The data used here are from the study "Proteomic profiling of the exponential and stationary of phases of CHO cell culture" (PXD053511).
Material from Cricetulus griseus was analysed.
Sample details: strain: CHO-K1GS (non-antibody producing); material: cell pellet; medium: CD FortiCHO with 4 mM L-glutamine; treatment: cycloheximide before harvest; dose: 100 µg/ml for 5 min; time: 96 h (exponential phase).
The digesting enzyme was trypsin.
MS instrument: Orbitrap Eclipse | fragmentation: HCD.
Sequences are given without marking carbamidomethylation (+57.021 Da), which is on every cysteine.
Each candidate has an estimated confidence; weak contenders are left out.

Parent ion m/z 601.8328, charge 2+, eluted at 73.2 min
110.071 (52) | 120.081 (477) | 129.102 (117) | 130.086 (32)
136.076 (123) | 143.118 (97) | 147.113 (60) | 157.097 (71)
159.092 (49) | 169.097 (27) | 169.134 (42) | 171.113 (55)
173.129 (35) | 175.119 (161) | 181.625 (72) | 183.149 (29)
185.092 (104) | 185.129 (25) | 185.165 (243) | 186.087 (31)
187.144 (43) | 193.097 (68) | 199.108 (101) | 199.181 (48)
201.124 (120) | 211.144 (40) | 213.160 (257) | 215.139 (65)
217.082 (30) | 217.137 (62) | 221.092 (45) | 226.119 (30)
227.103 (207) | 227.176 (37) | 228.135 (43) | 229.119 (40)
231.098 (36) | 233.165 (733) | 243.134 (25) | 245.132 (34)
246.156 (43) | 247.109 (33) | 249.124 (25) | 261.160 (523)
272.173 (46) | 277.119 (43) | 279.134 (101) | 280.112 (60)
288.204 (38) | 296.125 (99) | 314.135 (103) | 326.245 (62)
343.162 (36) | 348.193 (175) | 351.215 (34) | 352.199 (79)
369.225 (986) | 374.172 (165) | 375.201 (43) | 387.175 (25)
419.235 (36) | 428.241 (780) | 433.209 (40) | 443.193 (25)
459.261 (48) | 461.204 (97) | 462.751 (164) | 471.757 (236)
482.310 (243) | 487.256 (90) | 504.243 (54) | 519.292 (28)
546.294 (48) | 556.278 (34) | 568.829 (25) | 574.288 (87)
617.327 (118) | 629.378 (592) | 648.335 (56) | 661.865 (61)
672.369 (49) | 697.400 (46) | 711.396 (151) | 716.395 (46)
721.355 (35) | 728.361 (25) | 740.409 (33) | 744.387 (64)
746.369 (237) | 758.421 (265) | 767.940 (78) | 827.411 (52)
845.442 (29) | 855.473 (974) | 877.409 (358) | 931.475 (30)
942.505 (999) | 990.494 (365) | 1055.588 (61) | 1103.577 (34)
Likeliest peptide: FLSPEFIPPR - 99%
Mods: none; Elemental formula: C59H87N13O14; Error: +1.2 ppm; Bond coverage: 9 of 9; From protein: Large ribosomal subunit protein bL19m (Mrpl19, G3H0P3); Protein positions: 75-84
Annotation: 942.505 (y8) | 369.225 (y3) | 855.473 (y7) | 428.241 (y7++) | 233.165 (a2) | 629.378 (y5) | 261.160 (b2) | 120.081 (imm(F)) | 758.421 (y6) | 482.310 (y4) | 471.757 (y8++) | 227.103 (internal-PE) | 348.193 (b3) | 374.172 (internal-PEF) | 462.751 (y8-H2O++) | 175.119 (y1) | 201.124 (internal-LS) | 185.092 (internal-SP) | 314.135 (internal-SPE) | 199.108 (internal-PE-CO) | 296.125 (internal-SPE-H2O) | 461.204 (internal-SPEF) | 487.256 (internal-PEFI) | 574.288 (b5) | 352.199 (y3-NH3) | 157.097 (internal-SP-CO) | 1055.588 (y9) | 546.294 (a5) | 272.173 (y2) | 277.119 (internal-EF) | 211.144 (internal-IP) | 419.235 (y7-H2O++) | 173.129 (internal-LS-CO) | 721.355 (b6) | 556.278 (b5-H2O) | 351.215 (y3-H2O) | 740.409 (y6-H2O) | 183.149 (internal-IP-CO) | 519.292 (y9-H2O++) | 249.124 (internal-EF-CO)
Another precursor seems to contribute: VLLMELEEAR/2 at m/z 601.83, with 213.160 (b2) | 246.156 (y2) | 326.245 (b3) | 375.201 (y3) | 504.243 (y4) | 617.327 (y5) | 746.369 (y6) | 877.409 (y7) | 990.494 (y8) | 1103.577 (y9)